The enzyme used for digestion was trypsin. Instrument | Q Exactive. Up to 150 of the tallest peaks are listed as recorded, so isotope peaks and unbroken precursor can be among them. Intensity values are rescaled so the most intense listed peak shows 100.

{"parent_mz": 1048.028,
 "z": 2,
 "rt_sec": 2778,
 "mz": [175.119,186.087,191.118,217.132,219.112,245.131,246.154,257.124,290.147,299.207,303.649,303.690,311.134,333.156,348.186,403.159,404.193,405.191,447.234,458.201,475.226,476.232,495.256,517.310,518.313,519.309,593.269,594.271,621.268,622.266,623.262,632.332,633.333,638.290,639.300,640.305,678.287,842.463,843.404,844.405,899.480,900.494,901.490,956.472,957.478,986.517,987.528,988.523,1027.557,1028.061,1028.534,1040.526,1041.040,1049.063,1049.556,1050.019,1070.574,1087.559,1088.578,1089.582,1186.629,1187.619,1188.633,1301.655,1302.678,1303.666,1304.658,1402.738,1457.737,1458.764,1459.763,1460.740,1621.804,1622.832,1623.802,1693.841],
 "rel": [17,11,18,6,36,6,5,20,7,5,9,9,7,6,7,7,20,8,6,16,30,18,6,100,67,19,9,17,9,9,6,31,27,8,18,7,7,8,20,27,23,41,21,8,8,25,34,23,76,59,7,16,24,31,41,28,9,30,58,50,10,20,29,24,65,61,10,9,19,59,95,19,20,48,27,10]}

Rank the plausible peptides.
AFANAYGVDVTSGPLN[+0.9840]GLTAR
Confidence in the match: 98%

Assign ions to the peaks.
[(517.310, "y5"), (518.313, "y5 M+1"), (219.112, "b2"), (632.332, "y6"), (1087.559, "y11"), (475.226, "b5"), (986.517, "y10"), (1301.655, "y13"), (899.480, "y9"), (404.193, "b4"), (257.124, "ANA internal"), (1457.737, "y15"), (476.232, "b5 M+1"), (191.118, "a2"), (175.119, "y1"), (458.201, "b5-NH3"), (1186.629, "y12"), (621.268, "b6-NH3"), (638.290, "b6"), (842.463, "y8"), (290.147, "b3"), (678.287, "b7-NH3"), (447.234, "a5"), (246.154, "y2")]